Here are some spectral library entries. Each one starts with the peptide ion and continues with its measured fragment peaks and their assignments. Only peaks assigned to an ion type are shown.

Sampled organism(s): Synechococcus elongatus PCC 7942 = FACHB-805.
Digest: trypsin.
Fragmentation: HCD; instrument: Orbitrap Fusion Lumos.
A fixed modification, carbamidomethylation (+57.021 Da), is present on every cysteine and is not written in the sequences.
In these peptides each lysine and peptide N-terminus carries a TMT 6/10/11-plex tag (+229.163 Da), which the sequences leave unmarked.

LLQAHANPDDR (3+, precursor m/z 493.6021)
	110.07 100.0 = immonium H
	112.09 3.4 = immonium R-NH3
	158.09 5.0 = y1-NH3
	175.12 31.0 = y1
	181.11 7.0 = AH-CO internal
	185.09 1.3 = PD-CO internal
	186.09 1.4 = AN internal
	209.10 6.8 = AH internal
	212.10 2.1 = NP internal
	213.09 2.9 = PD internal
	230.17 9.4 = tag ion
	242.15 1.2 = LQ internal
	251.62 1.5 = y4^2
	273.12 3.5 = y2-NH3
	290.15 41.7 = y2
	315.26 4.4 = a1
	323.15 2.0 = HAN internal
	328.11 2.5 = PDD internal
	343.25 13.2 = b1
	388.15 2.0 = y3-NH3
	396.75 13.9 = b5^2
	405.17 1.9 = y3
	412.69 4.7 = y7^2
	428.34 2.2 = a2
	432.27 4.2 = b6^2
	456.34 24.2 = b2
	480.29 1.2 = b7-H2O^2
	484.21 1.2 = y4-H2O
	485.20 6.9 = y4-NH3
	489.29 6.2 = b7^2
	502.23 20.0 = y4
	556.40 4.3 = a3
	584.40 37.8 = b3
	595.33 1.5 = b9^2
	599.24 4.6 = y5-NH3
	616.27 17.0 = y5
	627.44 7.0 = a4
	638.41 1.8 = b4-NH3
	655.43 43.0 = b4
	687.31 31.0 = y6
	792.49 1.8 = b5
	824.37 6.6 = y7
	895.40 2.7 = y8
Confidence in the match: 99%